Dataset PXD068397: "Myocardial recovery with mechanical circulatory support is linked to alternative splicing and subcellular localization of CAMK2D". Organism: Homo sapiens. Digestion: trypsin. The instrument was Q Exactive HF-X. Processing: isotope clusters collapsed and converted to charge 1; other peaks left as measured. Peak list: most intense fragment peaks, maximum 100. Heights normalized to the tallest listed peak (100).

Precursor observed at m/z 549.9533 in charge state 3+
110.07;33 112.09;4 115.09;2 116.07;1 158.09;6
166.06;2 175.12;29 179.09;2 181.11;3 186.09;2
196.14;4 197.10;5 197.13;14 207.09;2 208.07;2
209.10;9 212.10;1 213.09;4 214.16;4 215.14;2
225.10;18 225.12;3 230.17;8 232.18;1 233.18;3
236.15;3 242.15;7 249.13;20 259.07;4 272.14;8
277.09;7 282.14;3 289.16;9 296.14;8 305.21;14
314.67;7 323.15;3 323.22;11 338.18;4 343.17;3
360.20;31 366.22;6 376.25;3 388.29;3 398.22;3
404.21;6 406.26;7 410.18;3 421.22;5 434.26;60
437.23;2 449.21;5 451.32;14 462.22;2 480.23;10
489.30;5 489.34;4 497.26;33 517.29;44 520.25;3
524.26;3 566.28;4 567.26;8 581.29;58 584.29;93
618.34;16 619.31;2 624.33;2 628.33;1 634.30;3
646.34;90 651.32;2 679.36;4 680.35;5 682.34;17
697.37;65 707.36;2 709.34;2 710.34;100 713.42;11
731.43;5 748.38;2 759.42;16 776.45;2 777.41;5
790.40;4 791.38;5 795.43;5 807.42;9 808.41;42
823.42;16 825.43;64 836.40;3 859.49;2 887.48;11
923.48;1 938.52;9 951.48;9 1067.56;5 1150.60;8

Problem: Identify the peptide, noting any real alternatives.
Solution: (tmtpro)-EM(ox)EIQLSHANR
Confidence: 99%
Runners-up: nothing close

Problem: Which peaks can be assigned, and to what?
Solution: y1 = 175.12, y2 = 289.16, y3 = 360.20, y4 = 497.26, y4 2+ = 249.13, y5 = 584.29, y6 = 697.37, y7 = 825.43, y8 = 938.52, y9 = 1067.56, b1 = 434.26, b2 = 581.29, b3 = 710.34, b4 = 823.42, b5 = 951.48, b9 2+ = 680.35, y1-NH3 = 158.09, y2-NH3 = 272.14, y3-NH3 = 343.17, y4-NH3 = 480.23, y5-H2O = 566.28, y5-NH3 = 567.26, y6-H2O = 679.36, y7-H2O = 807.42, y7-NH3 = 808.41, y7-H2O 2+ = 404.21, y10-CH4SO = 1150.60, b2-CH4SO = 517.29, b3-CH4SO = 646.34, b4-CH4SO = 759.42, b5-CH4SO = 887.48, a1 = 406.26, a3 = 682.34, a4 = 795.43, a5 = 923.48, internal-HA-CO = 181.11, internal-AN = 186.09, internal-SH-CO = 197.10, internal-SH-H2O = 207.09, internal-HA = 209.10, internal-IQ-CO = 214.16, internal-SH = 225.10, internal-IQ = 242.15, internal-M(ox)E-H2O = 259.07, internal-M(ox)E = 277.09, internal-SHA = 296.14, internal-HAN = 323.15, internal-LSH = 338.18, internal-SHAN = 410.18, imm(H) = 110.07, imm(R-NH3) = 112.09, tag ion = 305.21

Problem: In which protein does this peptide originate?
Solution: Myosin-6 (MYH6, P13533), residues 1626 to 1636; it is shared, with other genes numbering 1.

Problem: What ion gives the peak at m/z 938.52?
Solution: At m/z 938.52 the ion is y8, which denotes the last 8 residues (IQLSHANR), charge 1+.